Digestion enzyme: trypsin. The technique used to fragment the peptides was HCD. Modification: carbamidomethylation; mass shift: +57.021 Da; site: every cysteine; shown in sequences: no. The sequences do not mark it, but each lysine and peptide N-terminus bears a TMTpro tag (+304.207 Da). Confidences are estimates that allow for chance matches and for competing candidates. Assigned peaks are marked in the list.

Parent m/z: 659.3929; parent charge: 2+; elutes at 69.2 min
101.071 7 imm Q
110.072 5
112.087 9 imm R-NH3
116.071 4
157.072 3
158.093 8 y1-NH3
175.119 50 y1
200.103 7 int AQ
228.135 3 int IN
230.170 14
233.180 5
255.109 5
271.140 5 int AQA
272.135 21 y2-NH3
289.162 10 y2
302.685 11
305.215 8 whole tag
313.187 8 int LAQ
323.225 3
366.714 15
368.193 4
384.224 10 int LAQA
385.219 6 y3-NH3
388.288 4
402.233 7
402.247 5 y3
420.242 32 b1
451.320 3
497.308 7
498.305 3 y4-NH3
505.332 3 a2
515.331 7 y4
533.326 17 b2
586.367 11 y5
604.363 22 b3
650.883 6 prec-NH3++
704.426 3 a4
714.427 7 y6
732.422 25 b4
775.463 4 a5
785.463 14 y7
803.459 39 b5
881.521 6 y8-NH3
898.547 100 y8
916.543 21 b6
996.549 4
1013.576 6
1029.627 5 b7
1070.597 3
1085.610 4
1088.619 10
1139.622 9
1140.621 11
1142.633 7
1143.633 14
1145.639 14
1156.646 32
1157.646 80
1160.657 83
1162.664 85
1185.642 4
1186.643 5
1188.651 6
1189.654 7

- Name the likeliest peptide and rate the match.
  {"DLAQALINR": "secure"}